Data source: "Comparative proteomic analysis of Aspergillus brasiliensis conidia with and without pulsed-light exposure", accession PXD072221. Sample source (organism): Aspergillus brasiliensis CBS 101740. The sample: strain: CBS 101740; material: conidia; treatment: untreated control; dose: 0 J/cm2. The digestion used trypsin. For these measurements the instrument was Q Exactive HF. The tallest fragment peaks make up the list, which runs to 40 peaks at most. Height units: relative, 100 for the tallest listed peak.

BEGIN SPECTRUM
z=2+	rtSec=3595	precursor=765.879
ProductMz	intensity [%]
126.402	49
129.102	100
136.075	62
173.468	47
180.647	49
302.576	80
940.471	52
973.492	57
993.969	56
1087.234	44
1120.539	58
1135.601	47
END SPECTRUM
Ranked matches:
* APEIM[+15.9949]LSFQSYTK | 60%
* other | 40%
Ion assignments: 129.102 y1-H2O, 136.075 imm(Y), 973.492 y8, 1120.539 b10